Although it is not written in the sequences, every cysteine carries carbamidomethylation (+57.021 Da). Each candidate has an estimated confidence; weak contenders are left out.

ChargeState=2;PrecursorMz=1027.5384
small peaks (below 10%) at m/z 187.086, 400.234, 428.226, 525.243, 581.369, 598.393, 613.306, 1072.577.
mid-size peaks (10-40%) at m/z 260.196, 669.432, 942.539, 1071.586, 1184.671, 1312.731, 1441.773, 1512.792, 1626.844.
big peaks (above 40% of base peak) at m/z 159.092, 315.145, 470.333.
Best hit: AGWINAEQLECLAQPLLK
Certainty: high
Modified residues: only the fixed ones | Calculated monoisotopic mass: 2053.0666 Da | Share of listed intensity explained: 98% | Bond coverage: 12 of 17 | Species: Pseudomonas putida | Neutral mass: 2053.062 Da | Stretches of unproven order: A1-W3, C11-L12, P15-L16, L17-K18
Ion assignments: 260.20 = y2+, 470.33 = y4+, 598.39 = y5+, 669.43 = y6+, 942.54 = y8+, 1071.59 = y9+, 1184.67 = y10+, 1312.73 = y11+, 1441.77 = y12+, 1512.79 = y13+, 1626.84 = y14+, 315.15 = b3+, 428.23 = b4+, 613.31 = b6+, 581.37 = y5-NH3+, 525.24 = b5-NH3+, 400.23 = a4+, 159.09 = immonium W

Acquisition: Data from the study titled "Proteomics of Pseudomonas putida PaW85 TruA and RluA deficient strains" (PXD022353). Organism of origin: Pseudomonas putida KT2440. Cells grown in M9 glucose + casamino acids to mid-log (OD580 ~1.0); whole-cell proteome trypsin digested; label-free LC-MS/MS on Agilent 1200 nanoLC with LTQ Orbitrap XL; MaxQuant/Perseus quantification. Conditions of this sample: strain: PaW85 (KT2440 isogenic); material: whole cells; genotype: wild type; medium: M9 glucose + casamino acids; time: mid-log phase. The digesting enzyme was trypsin. Spectra were acquired on LTQ Orbitrap XL.